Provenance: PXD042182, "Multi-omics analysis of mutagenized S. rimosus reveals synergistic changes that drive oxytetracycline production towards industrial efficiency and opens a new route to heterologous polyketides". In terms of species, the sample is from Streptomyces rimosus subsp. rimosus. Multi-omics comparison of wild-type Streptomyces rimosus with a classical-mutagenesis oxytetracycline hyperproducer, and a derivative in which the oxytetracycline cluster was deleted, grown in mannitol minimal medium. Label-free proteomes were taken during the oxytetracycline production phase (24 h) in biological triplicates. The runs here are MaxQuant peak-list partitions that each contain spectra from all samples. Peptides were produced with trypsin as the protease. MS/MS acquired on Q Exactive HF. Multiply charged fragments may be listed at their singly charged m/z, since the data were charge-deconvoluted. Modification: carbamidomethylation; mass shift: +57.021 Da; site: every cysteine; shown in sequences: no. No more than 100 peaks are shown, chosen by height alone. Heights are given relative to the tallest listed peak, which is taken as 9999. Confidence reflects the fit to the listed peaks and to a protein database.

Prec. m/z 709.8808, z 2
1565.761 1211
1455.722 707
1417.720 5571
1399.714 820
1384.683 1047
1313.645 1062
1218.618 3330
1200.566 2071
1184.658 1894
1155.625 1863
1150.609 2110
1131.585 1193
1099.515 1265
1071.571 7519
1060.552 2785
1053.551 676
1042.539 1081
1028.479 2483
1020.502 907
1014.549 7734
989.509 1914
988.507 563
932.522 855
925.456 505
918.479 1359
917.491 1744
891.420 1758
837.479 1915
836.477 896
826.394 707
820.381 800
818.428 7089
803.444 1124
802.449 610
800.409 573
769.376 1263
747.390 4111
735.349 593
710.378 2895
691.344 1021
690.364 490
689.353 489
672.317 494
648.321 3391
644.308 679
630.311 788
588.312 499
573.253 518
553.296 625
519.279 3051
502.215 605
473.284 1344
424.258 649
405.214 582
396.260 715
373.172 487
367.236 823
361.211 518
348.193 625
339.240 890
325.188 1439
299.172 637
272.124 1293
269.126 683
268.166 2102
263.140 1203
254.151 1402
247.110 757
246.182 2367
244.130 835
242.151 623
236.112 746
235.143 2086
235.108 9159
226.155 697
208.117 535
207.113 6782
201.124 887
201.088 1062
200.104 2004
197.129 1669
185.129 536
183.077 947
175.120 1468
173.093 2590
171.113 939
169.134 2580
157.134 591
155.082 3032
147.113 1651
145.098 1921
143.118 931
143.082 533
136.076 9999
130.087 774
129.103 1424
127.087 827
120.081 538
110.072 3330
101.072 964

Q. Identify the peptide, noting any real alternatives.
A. YALGPVAVEGTDVK, probability 99%

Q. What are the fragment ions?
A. internal GP-CO 127.087, y1-H2O+ 129.103, y1-NH3+ 130.087, Imm-Y 136.076, internal LG-CO 143.118, y1+ 147.113, internal GP 155.082, internal AL-CO 157.134, internal PV-CO 169.134, internal LG 171.113, internal AL 185.129, internal PV 197.129, a2+ 207.113, a2+ iso1 208.117, b2+ 235.108, b2+ iso1 236.112, internal ALG 242.151, y2+ 246.182, internal GPV 254.151, internal LGP 268.166, internal GPVA 325.188, b3+ 348.193, y3+ 361.211, internal LGPV 367.236, internal GTDV 373.172, b4+ 405.214, y5+ 519.279, internal PVAVEG 553.296, y6-H2O+ 630.311, y6+ 648.321, y7+ 747.390, y8+ 818.428, y9+ 917.491, y10+ 1014.549, y11-H2O+ 1053.551, y11+ 1071.571, y12+ 1184.658

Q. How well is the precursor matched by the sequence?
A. Theoretical m/z 709.8799; mass error +1.2 ppm.

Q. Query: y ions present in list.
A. y1, y2, y3, y5, y6, y7, y8, y9, y10, y11 and y12.

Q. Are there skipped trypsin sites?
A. Zero missed sites.

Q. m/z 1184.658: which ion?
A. m/z: 1184.658 | Ion: y12+ | Description: the last 12 residues (LGPVAVEGTDVK), charge 1+